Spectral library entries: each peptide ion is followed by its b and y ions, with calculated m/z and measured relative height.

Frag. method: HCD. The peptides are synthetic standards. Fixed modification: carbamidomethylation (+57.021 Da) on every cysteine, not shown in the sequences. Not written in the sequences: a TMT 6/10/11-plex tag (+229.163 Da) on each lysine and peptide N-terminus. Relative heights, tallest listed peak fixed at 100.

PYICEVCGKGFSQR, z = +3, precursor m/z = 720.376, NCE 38
175.119: 100.0 [y1] / 303.178: 9.0 [y2]
327.223: 7.0 [b1] / 390.210: 12.0 [y3]
490.286: 49.0 [b2] / 504.793: 11.0 [y7++]
537.278: 5.0 [y4] / 584.808: 12.0 [y8++]
594.299: 19.0 [y5] / 603.370: 40.0 [b3]
634.343: 24.0 [y9++] / 698.864: 5.0 [y10++]
763.401: 15.0 [b4] / 778.879: 17.0 [y11++]
783.415: 10.0 [b9++] / 811.925: 6.0 [b10++]
835.421: 16.0 [y12++] / 885.460: 5.0 [b11++]
892.444: 36.0 [b5] / 916.953: 8.0 [y13++]
991.512: 12.0 [b6] / 993.005: 22.0 [b13++]
1008.579: 10.0 [y7] / 1168.609: 11.0 [y8]
1267.678: 8.0 [y9] / 1396.720: 6.0 [y10]
1556.751: 11.0 [y11]

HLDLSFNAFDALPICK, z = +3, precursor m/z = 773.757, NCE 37
298.174: 4.0 [b3++] / 325.199: 2.0 [y3++]
354.716: 6.0 [b4++] / 367.229: 7.0 [b1]
373.725: 16.0 [y4++] / 376.276: 13.0 [y1]
398.232: 11.0 [b5++] / 430.267: 2.0 [y5++]
471.766: 4.0 [b6++] / 480.313: 6.0 [b2]
528.787: 39.0 [b7++] / 536.306: 47.0 [y2]
564.306: 41.0 [b8++] / 595.340: 21.0 [b3]
637.840: 1.0 [b9++] / 649.390: 12.0 [y3]
695.354: 10.0 [b10++] / 708.424: 15.0 [b4]
746.443: 100.0 [y4] / 795.456: 19.0 [b5]
859.527: 5.0 [y5] / 930.564: 3.0 [y6]
942.525: 10.0 [b6] / 1045.591: 3.0 [y7]
1056.568: 8.0 [b7] / 1127.605: 7.0 [b8]
1192.660: 1.0 [y8] / 1389.700: 4.0 [b10]
1460.737: 3.0 [b11]

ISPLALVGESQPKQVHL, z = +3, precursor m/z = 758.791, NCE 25
269.161: 55.4 [y2] / 343.254: 9.6 [b1]
368.229: 7.2 [y3] / 430.286: 6.0 [b2]
475.803: 44.6 [y6++] / 496.288: 3.6 [y4]
539.832: 6.0 [y7++] / 583.348: 26.5 [y8++]
640.423: 4.8 [b4] / 647.869: 4.8 [y9++]
676.380: 16.9 [y10++] / 711.460: 27.7 [b5]
725.914: 9.6 [y11++] / 782.456: 4.8 [y12++]
824.544: 38.6 [b6] / 853.546: 3.6 [y5]
890.043: 12.0 [b13++] / 923.043: 6.0 [y15++]
923.613: 25.3 [b7] / 950.598: 73.5 [y6]
954.072: 22.9 [b14++] / 966.559: 13.2 [y16++]
980.634: 4.8 [b8] / 1003.606: 100.0 [b15++]
1078.657: 6.0 [y7] / 1109.677: 13.2 [b9]
1165.689: 9.6 [y8] / 1196.709: 8.4 [b10]
1294.732: 3.6 [y9] / 1324.767: 18.1 [b11]
1351.753: 19.3 [y10]

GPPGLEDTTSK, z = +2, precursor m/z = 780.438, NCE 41
287.192: 100.0 [b1] / 376.276: 34.0 [y1]
384.244: 26.0 [b2] / 463.308: 35.0 [y2]
481.297: 1.0 [b3] / 538.319: 23.0 [b4]
564.355: 25.0 [y3] / 588.819: 8.0 [y9++]
637.346: 16.0 [y10++] / 651.403: 12.0 [b5]
665.403: 49.0 [y4] / 780.430: 63.0 [y5]
895.472: 25.0 [b7] / 909.473: 14.0 [y6]
996.520: 4.0 [b8] / 1022.557: 6.0 [y7]
1079.578: 12.0 [y8] / 1097.568: 3.0 [b9]
1176.631: 17.0 [y9] / 1184.600: 2.0 [b10]
1273.684: 11.0 [y10]

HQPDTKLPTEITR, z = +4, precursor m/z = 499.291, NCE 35
175.119: 12.0 [y1] / 184.118: 6.0 [b1++]
248.147: 25.0 [b2++] / 276.167: 4.0 [y2]
296.674: 1.0 [b3++] / 354.187: 20.0 [b4++]
358.701: 17.0 [y6++] / 367.229: 68.0 [b1]
389.229: 43.0 [b6+++] / 404.711: 7.0 [b5++]
415.243: 2.0 [y7++] / 426.924: 8.0 [b7+++]
495.288: 53.0 [b2] / 500.626: 2.0 [y11+++]
518.293: 16.0 [y4] / 583.340: 26.0 [b6++]
593.871: 9.0 [y8++] / 619.341: 31.0 [y5]
639.882: 13.0 [b7++] / 644.395: 28.0 [y9++]
701.909: 14.0 [y10++] / 707.367: 4.0 [b4]
716.394: 100.0 [y6] / 750.435: 42.0 [y11++]
808.415: 1.0 [b5] / 829.478: 8.0 [y7]

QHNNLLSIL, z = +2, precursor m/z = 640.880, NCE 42
245.186: 1.0 [y2] / 358.229: 7.0 [b1]
362.190: 100.0 [b4++] / 418.732: 16.0 [b5++]
495.288: 11.0 [b2] / 609.331: 4.0 [b3]
723.374: 8.0 [b4] / 836.458: 3.0 [b5]

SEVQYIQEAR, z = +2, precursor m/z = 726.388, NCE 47
175.119: 78.0 [y1] / 246.156: 66.0 [y2]
317.202: 34.0 [b1] / 375.199: 2.0 [y3]
446.245: 100.0 [b2] / 503.257: 5.0 [y4]
545.313: 61.0 [b3] / 616.341: 5.0 [y5]
673.372: 76.0 [b4] / 836.435: 17.0 [b5]
907.463: 3.0 [y7] / 949.519: 3.0 [b6]